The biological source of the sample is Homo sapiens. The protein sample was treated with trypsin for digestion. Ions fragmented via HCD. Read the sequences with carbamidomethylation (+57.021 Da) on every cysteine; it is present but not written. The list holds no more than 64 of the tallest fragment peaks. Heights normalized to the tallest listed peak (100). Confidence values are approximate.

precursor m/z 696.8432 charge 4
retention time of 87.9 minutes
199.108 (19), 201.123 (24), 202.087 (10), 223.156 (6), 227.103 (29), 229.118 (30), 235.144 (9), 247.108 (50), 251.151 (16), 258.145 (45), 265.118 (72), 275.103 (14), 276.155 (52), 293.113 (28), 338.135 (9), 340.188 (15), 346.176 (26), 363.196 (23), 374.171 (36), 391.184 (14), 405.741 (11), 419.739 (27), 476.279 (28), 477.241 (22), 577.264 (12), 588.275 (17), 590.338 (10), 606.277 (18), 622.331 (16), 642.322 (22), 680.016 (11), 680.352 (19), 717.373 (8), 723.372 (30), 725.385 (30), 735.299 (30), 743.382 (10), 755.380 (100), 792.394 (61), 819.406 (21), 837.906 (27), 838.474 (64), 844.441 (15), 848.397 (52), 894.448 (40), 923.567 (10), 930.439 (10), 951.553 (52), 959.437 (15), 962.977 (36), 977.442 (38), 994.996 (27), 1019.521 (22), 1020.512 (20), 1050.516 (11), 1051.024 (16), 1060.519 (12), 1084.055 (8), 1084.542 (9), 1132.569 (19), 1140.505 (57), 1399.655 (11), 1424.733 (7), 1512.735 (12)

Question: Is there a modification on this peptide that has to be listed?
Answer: No modification to report.

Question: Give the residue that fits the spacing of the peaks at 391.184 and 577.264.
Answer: The spacing of 186.080 matches tryptophan (W), whose residue mass is 186.079.

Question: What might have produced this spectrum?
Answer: EYVEPELHINDLWRVWQWDEK
Posterior probability: 99%
Close rivals: none

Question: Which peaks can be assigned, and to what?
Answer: y2 (276.16), y3 (391.18), y4 (577.26), y10^2 (723.37), y12^2 (837.91), y13^2 (894.45), y14^2 (962.98), y14^3 (642.32), y15^2 (1019.52), y15^3 (680.02), y17^2 (1132.57), y17^3 (755.38), b2 (293.11), y2-H2O (258.15), b2-H2O (275.10), b3-H2O (374.17), a2 (265.12), internal PEL (340.19), y15^3+i (680.35)

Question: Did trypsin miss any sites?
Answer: Number missed: 1, directly after R14.

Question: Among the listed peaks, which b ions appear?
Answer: b2.